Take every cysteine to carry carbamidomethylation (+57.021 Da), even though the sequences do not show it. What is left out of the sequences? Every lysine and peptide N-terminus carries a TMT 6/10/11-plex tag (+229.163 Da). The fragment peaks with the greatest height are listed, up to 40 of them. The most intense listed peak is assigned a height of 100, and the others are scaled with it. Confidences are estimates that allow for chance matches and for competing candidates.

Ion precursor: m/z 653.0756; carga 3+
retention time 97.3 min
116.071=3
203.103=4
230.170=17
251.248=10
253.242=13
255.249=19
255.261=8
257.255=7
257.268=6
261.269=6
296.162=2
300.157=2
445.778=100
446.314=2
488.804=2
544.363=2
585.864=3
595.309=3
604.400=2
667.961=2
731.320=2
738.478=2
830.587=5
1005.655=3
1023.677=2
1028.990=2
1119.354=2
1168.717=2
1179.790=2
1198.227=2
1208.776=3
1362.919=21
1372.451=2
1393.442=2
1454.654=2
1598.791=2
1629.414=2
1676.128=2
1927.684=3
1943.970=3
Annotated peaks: y1 +P = 116.071, y2 +S = 203.103, y3 +P = 300.157, y6 +PPT = 595.309, b5 = 1005.655, b6 +K = 1362.919, tag ion = 230.170
Leading candidate: KTGLFKPPTPSP 0.90
Molecular formula: C84[13C]12H156N17[15N]3O22
Precursor mass error: +1.7 ppm
Share of listed intensity explained: 19%
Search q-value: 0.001
Protein match: Family with sequence similarity 210 member B (A0A3Q2DXQ2)
Residues: 264-275
Neutral mass: 1956.205 Da
Order not shown by the fragments: K1-F5, P7-T9

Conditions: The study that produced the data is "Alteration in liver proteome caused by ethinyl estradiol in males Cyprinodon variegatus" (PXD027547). The material is from Cyprinodon variegatus. The sample: run type: fraction series; material: liver; sex: male; TMT mix: 5 ethinyl estradiol 100 ng/L pools and 5 solvent control (DMSO) pools; time: 7 days exposure. The protein sample was treated with trypsin for digestion. Instrument | LTQ Orbitrap Elite.